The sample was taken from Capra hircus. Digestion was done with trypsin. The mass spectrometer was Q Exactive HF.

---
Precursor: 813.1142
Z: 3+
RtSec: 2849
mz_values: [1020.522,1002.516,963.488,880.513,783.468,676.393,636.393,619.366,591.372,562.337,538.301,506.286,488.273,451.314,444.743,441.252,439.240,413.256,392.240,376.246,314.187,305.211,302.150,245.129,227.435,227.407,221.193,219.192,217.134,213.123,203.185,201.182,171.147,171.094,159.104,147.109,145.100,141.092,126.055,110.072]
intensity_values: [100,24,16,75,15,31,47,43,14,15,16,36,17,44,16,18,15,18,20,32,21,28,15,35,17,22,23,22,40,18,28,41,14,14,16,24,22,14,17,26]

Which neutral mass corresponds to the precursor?
2436.321 Da = 3 × (m/z − 1.00728).

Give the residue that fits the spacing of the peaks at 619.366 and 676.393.
With a residue mass of 57.021, glycine (G) matches the gap of 57.027.

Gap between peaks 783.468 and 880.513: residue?
The gap is 97.045, which matches proline (P), residue mass 97.053.

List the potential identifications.
(itraq8)-SNIGTEGGPPPFVPFGQK(itraq8)
Estimated confidence: 99%

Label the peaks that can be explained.
1020.522 [b8], 880.513 [y5], 636.393 [y3], 451.314 [y1], 619.366 [b3], 506.286 [b2], 245.129 [int. PF], 676.393 [b4], 305.211 [tag ion], 1002.516 [b8-H2O], 392.240 [b1], 488.273 [b2-H2O], 963.488 [b7], 538.301 [int. PPPFV], 302.150 [int. PFG], 783.468 [y4], 562.337 [y2-NH3], 591.372 [a3]

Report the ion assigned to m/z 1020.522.
Ion: b8. m/z: 1020.522. Corresponds to the first 8 residues (SNIGTEGG), charge 1+.

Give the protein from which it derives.
Tudor domain-containing protein 3 (TDRD3, A0A452FC99), residues 191 to 208.